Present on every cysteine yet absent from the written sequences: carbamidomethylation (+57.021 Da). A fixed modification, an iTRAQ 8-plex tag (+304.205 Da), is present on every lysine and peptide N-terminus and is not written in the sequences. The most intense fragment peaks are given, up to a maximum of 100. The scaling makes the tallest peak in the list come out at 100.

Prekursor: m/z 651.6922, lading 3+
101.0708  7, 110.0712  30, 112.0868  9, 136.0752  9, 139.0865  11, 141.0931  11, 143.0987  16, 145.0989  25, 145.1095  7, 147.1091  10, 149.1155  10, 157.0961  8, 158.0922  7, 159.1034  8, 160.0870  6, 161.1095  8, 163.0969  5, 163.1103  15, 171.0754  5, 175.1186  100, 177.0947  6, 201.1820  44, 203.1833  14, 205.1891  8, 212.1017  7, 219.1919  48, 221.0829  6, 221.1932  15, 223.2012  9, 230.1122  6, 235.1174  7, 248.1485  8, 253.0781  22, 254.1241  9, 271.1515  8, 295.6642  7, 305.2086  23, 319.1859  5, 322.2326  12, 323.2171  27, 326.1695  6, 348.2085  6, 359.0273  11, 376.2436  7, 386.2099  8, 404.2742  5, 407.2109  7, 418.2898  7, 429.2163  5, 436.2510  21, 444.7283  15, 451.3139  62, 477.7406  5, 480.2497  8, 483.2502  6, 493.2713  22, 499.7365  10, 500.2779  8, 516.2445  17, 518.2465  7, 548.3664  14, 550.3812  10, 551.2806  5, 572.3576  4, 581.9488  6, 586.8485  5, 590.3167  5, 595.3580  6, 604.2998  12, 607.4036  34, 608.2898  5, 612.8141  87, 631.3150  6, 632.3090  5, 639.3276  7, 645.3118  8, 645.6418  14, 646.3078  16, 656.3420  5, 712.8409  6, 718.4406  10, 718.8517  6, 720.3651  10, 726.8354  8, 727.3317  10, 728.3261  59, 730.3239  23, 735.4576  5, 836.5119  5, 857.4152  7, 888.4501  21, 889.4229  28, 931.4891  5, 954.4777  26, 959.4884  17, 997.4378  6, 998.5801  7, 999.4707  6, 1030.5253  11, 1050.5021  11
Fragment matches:
y(1)	451.31
y(2)	550.38
y(3)	607.40
y(4)	735.46
y(5)	836.51
b(1)	436.25
b(2)	493.27
b(3)	590.32
b(7)	888.45
b(8)	959.49
b(9)	1030.53
y(4)-17	718.44
a(8)	931.49
immonium Q	101.07
intact tag	305.21
Plausible peptides:
1. MGPPSGGAASTQGVK 0.99
Chemical formula: C69[13C]14H141N23[15N]2O26S
Calculated monoisotopic mass: 1952.0611 Da
Error: -3.2 ppm
Backbone bonds with an ion: 11 of 14
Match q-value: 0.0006
Neutral mass: 1952.055 Da

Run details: Taxon: Penaeus vannamei. Sample details: material: hepatopancreas; treatment: white spot syndrome virus infection; time: 12 h post infection. Digested with trypsin. Tandem mass spectra were obtained on Q Exactive HF.